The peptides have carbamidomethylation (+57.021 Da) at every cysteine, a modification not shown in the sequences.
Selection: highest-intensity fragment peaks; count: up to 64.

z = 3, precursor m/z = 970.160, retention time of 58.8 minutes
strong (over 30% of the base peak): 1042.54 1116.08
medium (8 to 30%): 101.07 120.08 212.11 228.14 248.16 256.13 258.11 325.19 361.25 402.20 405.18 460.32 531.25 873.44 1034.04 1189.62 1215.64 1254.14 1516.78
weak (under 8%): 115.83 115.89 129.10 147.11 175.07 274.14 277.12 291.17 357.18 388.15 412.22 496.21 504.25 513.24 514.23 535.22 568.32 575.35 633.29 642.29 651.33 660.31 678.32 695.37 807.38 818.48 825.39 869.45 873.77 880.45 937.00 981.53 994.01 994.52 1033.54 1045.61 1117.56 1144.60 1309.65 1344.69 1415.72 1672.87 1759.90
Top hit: SSVQEFFPNLSGVTAEAYYKDDVLTK
Estimated confidence: high
Other possibilities: none close
PTMs: none | Chemical formula: C132H198N30O44 | Monoisotopic mass: 2907.4178 Da | Cleavages seen: 22 of 25 | Protein match: CamS family sex pheromone protein (RAK27_08380, A0AAW9K4Q2) | Residues: 291-316 | Species: Carnobacterium maltaromaticum | Order not shown by the fragments: G12-V13, K20-D21
Fragment ions: 101.07 Imm-Q, 120.08 Imm-F, 129.10 y1-H2O, 147.11 y1, 175.07 b2, 212.11 int. PN, 228.14 int. VQ, 248.16 y2, 256.13 b3-H2O, 258.11 int. QE, 274.14 b3, 277.12 int. EF, 325.19 int. PNL, 357.18 int. VQE, 361.25 y3, 402.20 b4, 405.18 int. QEF, 412.22 int. PNLS, 460.32 y4, 504.25 int. VQEF, 513.24 b5-H2O, 531.25 b5, 568.32 int. PNLSGV, 575.35 y5, 660.31 b6-H2O, 678.32 b6, 807.38 b7-H2O, 818.48 y7, 825.39 b7, 880.45 y16++, 937.00 y17++, 981.53 y8, 994.01 y18++, 994.52 y18++ isotope, 1033.54 y19-H2O++, 1034.04 y19-NH3++, 1042.54 y19++, 1116.08 y20++, 1144.60 y9, 1189.62 y21++, 1215.64 y10, 1254.14 y22++, 1309.65 y23-NH3++, 1344.69 y11, 1415.72 y12, 1516.78 y13, 1672.87 y15, 1759.90 y16

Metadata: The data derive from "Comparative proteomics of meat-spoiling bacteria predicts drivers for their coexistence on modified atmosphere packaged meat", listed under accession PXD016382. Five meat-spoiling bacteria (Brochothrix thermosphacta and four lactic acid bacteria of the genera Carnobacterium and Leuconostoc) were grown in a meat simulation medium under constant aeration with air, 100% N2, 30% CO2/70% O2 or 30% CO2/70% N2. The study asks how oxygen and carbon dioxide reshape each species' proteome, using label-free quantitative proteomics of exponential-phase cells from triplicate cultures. Experimental condition: material: bacterial cells; medium: meat simulation medium; time: exponential growth phase. The proteins had been digested by trypsin. Instrument: Q Exactive HF-X, HCD.